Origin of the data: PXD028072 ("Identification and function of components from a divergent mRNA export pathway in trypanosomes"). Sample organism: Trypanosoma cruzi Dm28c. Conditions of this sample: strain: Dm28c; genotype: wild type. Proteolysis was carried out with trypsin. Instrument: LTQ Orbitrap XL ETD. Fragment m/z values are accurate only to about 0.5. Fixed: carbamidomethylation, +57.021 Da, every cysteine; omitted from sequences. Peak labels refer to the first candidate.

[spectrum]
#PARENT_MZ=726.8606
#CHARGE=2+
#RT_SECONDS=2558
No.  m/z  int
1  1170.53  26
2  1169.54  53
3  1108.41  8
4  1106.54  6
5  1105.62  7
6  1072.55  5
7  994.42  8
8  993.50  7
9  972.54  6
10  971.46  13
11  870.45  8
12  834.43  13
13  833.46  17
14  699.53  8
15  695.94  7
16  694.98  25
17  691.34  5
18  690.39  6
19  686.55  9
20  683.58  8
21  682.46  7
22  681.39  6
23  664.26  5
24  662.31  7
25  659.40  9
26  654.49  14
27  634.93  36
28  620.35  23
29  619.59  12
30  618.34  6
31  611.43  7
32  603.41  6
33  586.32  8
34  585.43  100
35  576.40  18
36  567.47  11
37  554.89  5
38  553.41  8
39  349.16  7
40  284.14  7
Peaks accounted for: b3 at 284.14, y3 at 349.16, y5 at 576.40, y10(2+) at 585.43, y11(2+) at 634.93, y12(2+) at 683.58, y7 at 870.45, y8 at 971.46, y8 isotope at 972.54, y9 at 1072.55, y10 at 1169.54, y10 isotope at 1170.53
Best match: SPVPTTFM(+15.99)QVSSR
Probability correct: 99%
Other possibilities: none
Precursor error: -0.8 ppm | Cleavages seen: 8 of 12 | From protein: very-long-chain (3R)-3-hydroxyacyl-CoA dehydratase (TCDM_06812, V5DC06) | Position in protein: 67-79 | Measured neutral mass: 1451.707 Da